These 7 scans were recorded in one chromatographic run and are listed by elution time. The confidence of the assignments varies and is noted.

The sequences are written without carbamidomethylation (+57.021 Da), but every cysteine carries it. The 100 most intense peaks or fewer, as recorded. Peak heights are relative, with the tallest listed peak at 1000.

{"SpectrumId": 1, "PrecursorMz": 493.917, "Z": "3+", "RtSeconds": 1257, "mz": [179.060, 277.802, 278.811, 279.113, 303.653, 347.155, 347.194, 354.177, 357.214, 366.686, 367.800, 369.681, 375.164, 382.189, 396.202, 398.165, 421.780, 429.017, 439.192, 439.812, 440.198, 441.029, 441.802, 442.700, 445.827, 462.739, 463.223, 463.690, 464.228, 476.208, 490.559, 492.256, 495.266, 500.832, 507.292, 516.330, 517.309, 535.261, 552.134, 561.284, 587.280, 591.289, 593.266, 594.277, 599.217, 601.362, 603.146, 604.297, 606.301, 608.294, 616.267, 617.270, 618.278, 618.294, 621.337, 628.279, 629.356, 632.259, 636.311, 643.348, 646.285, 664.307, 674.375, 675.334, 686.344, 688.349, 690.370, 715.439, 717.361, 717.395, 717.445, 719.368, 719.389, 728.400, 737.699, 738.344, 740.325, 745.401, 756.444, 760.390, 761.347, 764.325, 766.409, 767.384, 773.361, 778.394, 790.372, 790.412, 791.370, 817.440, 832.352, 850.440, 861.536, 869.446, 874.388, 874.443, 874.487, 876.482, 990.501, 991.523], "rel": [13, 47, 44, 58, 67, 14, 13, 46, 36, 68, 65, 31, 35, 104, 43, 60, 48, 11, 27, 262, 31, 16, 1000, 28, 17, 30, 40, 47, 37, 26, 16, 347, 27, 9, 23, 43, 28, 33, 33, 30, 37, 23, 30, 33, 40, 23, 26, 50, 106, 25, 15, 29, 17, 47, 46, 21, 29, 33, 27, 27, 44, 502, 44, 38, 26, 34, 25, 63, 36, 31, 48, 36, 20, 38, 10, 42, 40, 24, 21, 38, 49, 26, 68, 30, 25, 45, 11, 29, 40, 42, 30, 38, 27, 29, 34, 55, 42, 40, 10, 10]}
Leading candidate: ETHPQAPLNPYGR, probability 0.90
Fragment ions: 303.653 y(5)^2+; 375.164 internal NPY; 464.228 internal THPQ; 492.256 y(4); 507.292 internal PQAPL; 593.266 b(5); 606.301 y(5); 621.337 internal PQAPLN; 636.311 a(6); 664.307 b(6); 719.389 y(6); 874.443 b(8)

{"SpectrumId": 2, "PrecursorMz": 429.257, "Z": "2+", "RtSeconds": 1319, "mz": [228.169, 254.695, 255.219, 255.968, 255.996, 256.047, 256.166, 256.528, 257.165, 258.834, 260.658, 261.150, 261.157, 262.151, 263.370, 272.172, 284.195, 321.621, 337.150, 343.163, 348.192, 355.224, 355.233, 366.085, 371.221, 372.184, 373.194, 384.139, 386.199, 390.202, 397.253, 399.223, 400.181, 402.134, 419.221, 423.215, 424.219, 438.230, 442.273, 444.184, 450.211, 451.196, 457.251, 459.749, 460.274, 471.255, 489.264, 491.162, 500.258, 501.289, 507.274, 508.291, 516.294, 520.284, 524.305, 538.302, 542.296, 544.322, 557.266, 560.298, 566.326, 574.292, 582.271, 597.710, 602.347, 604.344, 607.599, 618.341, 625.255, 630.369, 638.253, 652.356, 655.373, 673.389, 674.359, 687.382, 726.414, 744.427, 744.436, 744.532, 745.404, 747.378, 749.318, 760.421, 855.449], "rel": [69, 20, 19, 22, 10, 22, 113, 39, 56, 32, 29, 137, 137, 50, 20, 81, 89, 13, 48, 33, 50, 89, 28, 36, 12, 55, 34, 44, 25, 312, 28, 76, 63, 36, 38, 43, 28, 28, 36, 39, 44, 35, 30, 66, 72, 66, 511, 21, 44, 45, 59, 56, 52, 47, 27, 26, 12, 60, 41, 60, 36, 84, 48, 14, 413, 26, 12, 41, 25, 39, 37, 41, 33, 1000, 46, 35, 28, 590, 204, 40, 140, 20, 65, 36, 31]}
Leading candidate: LAALVEGGK, probability 0.99
Fragment ions: 228.169 a(3); 256.166 b(3); 261.157 y(3); 284.195 internal ALV; 343.163 internal VEGG; 355.233 internal AALV; 372.184 y(4)-18; 390.202 y(4); 399.223 internal LVEG; 471.255 y(5)-18; 489.264 y(5); 602.347 y(6); 655.373 y(7)-18; 673.389 y(7); 726.414 y(8)-18; 744.427 y(8)

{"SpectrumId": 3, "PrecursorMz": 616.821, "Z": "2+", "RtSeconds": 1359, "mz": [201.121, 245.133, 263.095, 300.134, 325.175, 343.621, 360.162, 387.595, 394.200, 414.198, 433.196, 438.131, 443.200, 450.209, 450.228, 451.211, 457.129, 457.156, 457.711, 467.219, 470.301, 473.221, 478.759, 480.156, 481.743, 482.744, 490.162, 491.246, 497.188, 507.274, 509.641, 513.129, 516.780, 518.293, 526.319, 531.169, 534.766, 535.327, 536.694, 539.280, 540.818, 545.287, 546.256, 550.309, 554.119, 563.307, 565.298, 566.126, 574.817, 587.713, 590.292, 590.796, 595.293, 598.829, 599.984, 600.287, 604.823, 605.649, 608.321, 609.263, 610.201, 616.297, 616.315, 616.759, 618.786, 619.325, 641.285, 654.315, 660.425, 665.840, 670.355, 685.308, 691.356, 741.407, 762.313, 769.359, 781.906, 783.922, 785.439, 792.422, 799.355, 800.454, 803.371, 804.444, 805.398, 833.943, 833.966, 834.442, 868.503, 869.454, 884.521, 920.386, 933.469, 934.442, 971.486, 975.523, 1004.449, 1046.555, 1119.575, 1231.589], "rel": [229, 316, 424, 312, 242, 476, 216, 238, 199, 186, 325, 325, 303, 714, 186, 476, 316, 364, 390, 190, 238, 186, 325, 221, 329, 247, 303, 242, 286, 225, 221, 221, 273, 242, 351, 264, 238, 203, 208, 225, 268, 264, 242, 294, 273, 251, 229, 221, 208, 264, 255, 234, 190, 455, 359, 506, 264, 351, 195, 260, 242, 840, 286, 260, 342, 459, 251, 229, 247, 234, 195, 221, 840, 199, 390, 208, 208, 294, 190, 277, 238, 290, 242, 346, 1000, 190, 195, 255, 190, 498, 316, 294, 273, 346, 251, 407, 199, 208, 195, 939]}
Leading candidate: LSVQNQLGAM(+15.99)R, probability 0.90
Fragment ions: 201.121 b(2); 433.196 y(4)-17; 450.209 y(4); 563.307 y(5); 608.321 precursor-17^2+; 670.355 b(6); 691.356 y(6); 741.407 y(7)-64; 805.398 y(7); 933.469 y(8); 1119.575 y(10)

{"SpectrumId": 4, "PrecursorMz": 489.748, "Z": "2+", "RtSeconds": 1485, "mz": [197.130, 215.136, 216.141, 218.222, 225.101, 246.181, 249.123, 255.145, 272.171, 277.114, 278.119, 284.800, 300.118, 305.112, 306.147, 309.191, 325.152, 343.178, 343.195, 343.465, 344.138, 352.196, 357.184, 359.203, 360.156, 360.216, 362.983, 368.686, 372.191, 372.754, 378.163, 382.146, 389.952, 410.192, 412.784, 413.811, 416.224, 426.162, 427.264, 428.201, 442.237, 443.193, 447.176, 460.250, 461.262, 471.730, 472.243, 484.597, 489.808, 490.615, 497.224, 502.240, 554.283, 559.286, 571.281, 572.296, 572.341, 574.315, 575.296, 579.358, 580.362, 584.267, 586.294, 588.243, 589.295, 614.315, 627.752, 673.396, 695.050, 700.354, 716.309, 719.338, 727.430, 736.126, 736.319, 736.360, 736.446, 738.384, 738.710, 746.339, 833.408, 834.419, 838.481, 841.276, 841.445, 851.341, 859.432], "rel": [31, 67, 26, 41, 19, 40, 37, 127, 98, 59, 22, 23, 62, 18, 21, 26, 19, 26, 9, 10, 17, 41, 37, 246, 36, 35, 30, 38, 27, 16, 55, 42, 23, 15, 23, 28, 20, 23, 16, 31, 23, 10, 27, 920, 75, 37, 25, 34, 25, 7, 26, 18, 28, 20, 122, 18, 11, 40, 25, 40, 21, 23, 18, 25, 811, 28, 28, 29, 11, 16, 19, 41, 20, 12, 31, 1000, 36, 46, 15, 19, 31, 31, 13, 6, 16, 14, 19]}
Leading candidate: ELFETSPR, probability 0.99
Fragment ions: 215.136 a(2); 255.145 y(2)-17; 272.171 y(2); 359.203 y(3); 360.156 internal FET-18; 368.686 y(6)^2+; 372.191 b(3)-18; 378.163 internal FET; 416.224 y(7)-18^2+; 442.237 y(4)-18; 460.250 y(4); 571.281 y(5)-18; 589.295 y(5); 719.338 y(6)-17; 736.360 y(6)

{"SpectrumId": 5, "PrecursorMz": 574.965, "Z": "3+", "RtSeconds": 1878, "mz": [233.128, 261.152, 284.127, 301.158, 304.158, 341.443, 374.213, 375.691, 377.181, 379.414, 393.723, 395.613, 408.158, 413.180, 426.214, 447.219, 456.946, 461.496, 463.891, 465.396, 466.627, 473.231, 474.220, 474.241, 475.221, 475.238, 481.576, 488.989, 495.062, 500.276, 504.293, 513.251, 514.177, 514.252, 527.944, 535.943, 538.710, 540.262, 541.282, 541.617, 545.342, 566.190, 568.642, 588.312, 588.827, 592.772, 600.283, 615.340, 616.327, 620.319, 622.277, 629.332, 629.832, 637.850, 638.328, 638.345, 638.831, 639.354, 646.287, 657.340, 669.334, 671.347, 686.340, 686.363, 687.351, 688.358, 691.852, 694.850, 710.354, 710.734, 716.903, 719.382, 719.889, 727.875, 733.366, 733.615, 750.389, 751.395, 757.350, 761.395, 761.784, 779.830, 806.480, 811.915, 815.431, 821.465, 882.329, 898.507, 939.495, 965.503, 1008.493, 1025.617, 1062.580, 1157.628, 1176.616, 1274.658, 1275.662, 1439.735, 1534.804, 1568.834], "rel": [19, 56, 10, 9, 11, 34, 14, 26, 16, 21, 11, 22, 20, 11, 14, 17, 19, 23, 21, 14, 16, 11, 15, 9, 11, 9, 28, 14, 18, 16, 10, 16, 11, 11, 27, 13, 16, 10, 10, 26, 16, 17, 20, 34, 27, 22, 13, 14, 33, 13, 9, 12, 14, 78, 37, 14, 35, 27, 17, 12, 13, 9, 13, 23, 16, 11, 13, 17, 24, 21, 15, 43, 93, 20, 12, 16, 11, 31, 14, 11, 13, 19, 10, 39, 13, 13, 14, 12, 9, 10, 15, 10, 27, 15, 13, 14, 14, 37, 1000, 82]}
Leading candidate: TSPYVNYLVGRPDNK, probability 0.99
Fragment ions: 261.152 y(2); 377.181 internal YVN; 473.231 y(4); 541.282 y(14)^3+; 588.312 y(10)^2+; 629.332 y(5); 637.850 y(11)^2+; 669.334 y(6)-17; 686.363 y(6); 719.382 y(12)^2+; 898.507 y(8); 1157.628 y(10)-18; 1534.804 y(13)

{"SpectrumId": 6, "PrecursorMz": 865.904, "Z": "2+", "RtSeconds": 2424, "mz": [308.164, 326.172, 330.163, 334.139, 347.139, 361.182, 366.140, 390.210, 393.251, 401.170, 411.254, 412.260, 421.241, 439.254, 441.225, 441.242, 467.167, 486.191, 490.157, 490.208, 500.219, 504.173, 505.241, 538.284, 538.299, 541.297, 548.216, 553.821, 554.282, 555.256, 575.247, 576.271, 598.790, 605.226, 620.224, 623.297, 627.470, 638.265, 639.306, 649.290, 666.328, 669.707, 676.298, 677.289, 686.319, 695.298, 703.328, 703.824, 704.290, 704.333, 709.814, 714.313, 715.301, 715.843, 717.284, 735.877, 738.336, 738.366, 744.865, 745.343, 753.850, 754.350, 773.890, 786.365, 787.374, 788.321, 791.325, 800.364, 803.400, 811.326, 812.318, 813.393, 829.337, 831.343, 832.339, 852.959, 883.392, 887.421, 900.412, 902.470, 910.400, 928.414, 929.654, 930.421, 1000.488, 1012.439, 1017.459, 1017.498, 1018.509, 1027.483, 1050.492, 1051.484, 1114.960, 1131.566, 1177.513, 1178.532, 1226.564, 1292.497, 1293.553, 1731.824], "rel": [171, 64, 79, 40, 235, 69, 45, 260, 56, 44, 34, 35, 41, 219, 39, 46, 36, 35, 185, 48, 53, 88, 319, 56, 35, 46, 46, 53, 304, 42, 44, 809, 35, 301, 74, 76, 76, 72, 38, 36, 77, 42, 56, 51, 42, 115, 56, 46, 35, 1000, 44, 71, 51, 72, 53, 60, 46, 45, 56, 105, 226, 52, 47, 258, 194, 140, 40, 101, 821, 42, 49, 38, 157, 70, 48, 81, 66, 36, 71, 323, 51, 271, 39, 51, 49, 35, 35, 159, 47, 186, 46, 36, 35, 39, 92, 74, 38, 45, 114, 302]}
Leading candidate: (-17.03)-QITLDCDVVQADGGTR, probability 0.99
Fragment ions: 308.164 b(3)-18; 326.172 b(3); 390.210 y(4); 421.241 b(4)-18; 439.254 b(4); 490.157 internal DCDV; 504.173 internal LDCD; 505.241 y(5); 554.282 b(5); 576.271 y(6); 638.265 y(12)-17^2+; 686.319 y(7)-18; 703.328 y(13)^2+; 703.824 y(13)^2+ isotope; 704.333 y(7); 714.313 b(6); 745.343 y(14)-17^2+; 753.850 y(14)^2+; 754.350 y(14)^2+ isotope; 786.365 y(8)-17; 787.374 y(8)-17 isotope; 803.400 y(8); 811.326 b(7)-18; 812.318 b(7)-17; 829.337 b(7); 900.412 a(8); 902.470 y(9); 910.400 b(8)-18; 928.414 b(8); 1000.488 y(10)-17; 1017.498 y(10); 1018.509 y(10) isotope; 1027.483 b(9); 1177.513 y(11); 1226.564 b(11)

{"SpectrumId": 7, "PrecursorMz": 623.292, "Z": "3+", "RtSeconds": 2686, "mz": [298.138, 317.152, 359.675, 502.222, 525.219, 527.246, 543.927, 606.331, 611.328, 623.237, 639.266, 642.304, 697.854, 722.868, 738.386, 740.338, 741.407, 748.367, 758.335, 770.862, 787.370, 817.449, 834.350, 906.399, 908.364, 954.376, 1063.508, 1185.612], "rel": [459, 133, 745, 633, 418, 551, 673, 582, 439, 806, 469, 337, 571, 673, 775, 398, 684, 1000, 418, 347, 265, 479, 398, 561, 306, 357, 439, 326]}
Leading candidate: YGAPESLSYYMFQSPK, probability 0.60
Fragment ions: 606.331 y(5); 740.338 y(12)^2+; 787.370 b(8)-18; 1063.508 y(8)

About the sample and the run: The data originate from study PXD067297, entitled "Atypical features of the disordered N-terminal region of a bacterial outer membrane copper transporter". organism=Caulobacter vibrioides NA1000. Experimental condition: strain: NA1000; medium: PYE. Proteolysis was carried out with trypsin. MS instrument: timsTOF Pro.